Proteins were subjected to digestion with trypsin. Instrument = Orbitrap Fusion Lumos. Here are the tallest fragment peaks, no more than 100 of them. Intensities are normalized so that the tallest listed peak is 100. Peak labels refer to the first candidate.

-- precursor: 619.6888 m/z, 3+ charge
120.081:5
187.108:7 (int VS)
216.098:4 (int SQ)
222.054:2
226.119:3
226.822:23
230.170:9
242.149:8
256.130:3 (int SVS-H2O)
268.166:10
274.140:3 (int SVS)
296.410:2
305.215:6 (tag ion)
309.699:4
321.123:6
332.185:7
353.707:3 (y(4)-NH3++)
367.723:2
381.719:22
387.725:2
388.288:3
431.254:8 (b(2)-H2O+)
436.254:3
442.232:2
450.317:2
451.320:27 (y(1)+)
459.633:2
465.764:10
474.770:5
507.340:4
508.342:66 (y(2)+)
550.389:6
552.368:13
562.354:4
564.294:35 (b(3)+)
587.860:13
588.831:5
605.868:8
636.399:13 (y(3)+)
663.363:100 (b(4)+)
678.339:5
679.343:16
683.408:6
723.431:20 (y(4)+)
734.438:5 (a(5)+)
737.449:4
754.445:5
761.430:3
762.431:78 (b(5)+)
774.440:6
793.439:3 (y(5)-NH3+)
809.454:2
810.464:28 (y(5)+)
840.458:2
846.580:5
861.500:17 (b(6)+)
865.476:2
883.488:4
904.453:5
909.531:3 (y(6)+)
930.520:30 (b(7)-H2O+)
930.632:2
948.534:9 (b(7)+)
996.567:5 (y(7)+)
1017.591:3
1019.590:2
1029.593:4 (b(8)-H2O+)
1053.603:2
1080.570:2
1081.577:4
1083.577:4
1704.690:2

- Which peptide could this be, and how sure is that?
  (tmtpro)-SGDVVVSVSSQGK(tmtpro) (99%)